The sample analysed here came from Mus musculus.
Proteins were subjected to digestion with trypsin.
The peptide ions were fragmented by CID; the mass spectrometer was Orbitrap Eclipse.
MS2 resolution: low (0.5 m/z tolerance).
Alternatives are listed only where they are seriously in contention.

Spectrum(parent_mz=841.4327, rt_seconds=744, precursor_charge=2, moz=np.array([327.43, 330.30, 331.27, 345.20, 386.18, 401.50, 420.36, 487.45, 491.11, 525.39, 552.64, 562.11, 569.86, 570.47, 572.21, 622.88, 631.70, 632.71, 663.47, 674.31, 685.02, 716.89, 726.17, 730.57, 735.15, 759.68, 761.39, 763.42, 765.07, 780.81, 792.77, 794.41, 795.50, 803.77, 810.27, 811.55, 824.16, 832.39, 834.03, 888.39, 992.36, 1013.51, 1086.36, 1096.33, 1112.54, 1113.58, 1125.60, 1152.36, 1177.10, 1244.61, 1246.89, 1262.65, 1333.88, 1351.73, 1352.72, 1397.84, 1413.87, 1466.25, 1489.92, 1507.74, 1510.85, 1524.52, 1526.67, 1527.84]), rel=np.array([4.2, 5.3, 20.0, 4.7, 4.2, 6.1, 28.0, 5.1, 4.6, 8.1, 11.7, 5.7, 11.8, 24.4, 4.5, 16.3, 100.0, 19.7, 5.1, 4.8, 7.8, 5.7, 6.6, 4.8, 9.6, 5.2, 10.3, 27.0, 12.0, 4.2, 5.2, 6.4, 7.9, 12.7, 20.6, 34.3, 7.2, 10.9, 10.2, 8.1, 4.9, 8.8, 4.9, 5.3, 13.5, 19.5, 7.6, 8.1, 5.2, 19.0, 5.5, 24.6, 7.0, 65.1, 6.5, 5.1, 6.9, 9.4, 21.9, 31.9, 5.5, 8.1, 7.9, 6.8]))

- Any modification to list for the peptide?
  Yes, it carries a TMTpro tag on the N-terminus.

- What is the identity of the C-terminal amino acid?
  R = arginine.

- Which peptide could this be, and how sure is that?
  [+304.2071]-DAAQSSPAFGDRR
Match confidence: 0.98

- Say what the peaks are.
  631.70: y12++, 1351.73: b11+, 1507.74: b12+, 420.36: b1+, 1262.65: y12+, 1489.92: b12-H2O+, 331.27: y2+, 1244.61: y12-H2O+, 622.88: y12-H2O++, 832.39: precursor-H2O++, 888.39: y8-NH3+, 1352.72: b11+ isotope

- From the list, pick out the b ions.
  b1, b11 and b12.

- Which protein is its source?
  Delta-aminolevulinic acid dehydratase (Alad, P10518), residues 210 to 222.